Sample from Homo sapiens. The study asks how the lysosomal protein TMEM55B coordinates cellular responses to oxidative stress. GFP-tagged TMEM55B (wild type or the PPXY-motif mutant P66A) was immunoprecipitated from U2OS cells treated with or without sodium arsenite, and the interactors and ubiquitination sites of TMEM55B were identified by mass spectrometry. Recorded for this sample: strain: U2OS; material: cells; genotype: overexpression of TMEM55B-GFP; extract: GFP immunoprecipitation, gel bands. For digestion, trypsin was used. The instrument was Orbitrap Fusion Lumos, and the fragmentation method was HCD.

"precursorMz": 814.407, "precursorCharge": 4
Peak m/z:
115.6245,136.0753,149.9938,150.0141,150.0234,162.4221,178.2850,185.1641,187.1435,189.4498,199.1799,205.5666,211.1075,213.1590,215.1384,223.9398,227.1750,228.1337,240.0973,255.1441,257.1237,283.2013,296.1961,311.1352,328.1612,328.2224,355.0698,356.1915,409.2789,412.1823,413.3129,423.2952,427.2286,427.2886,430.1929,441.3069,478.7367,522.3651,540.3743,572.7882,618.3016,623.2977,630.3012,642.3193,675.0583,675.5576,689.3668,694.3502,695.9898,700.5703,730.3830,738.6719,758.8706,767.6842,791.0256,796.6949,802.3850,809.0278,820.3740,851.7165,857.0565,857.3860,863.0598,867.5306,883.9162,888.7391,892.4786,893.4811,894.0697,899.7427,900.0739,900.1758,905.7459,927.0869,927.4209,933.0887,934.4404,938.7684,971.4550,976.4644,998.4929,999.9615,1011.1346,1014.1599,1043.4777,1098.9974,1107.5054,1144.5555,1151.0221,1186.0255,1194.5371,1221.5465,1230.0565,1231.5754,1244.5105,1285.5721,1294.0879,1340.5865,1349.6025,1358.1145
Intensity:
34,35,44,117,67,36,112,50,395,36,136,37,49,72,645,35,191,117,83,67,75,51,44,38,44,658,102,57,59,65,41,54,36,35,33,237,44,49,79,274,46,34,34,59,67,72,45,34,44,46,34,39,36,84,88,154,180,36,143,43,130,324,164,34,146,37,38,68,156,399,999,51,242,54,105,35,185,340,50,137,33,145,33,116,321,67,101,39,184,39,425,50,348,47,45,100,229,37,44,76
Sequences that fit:
1) TLLLVQQASSQSMTYSEKDERESSLPNGR	99%
Modified residues: none
Formula: C135H224N40O51S
Calculated monoisotopic mass: 3253.5885 Da
Matched intensity: 63%
Bond coverage: 19 of 28
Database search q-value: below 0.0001
Neutral mass: 3253.599 Da
Fragment ions: 328.2224 [b(3)], 215.1384 [b(2)], 1194.5371 [y(21)²⁺], 187.1435 [a(2)], 1230.0565 [y(22)²⁺], 938.7684 [y(25)³⁺], 1043.4777 [y(18)²⁺], 572.7882 [y(10)²⁺], 905.7459 [y(24)³⁺], 441.3069 [b(4)], 1294.0879 [y(23)²⁺], 227.1750 [int. LL], 934.4404 [y(16)²⁺], 1151.0221 [y(20)²⁺], 802.3850 [y(14)²⁺], 863.0598 [y(23)³⁺], 796.6949 [y(21)³⁺], 883.9162 [y(15)²⁺], 999.9615 [y(17)²⁺], 820.3740 [y(22)³⁺], 976.4644 [y(26)³⁺], 199.1799 [int. LL-CO], 228.1337 [int. VQ], 1014.1599 [y(27)³⁺], 1107.5054 [y(19)²⁺], 1285.5721 [y(23)-NH3²⁺], 767.6842 [y(20)³⁺], 540.3743 [b(5)], 1358.1145 [y(24)²⁺], 257.1237 [int. QQ], 213.1590 [int. LV], 1098.9974 [y(19)-NH3²⁺], 356.1915 [int. VQQ], 423.2952 [b(4)-H2O], 1221.5465 [y(22)-NH3²⁺], 185.1641 [int. LV-CO], 522.3651 [b(5)-H2O], 695.9898 [y(18)³⁺], 1349.6025 [y(24)-NH3²⁺], 328.1612 [int. QQA], 413.3129 [a(4)], 738.6719 [y(19)³⁺], 1186.0255 [y(21)-NH3²⁺], 758.8706 [y(13)²⁺], 427.2286 [int. VQQA], 136.0753 [imm(Y)], 623.2977 [y(16)³⁺], 867.5306 [b(8)], 630.3012 [y(11)²⁺], 730.3830 [y(7)], 694.3502 [y(12)²⁺]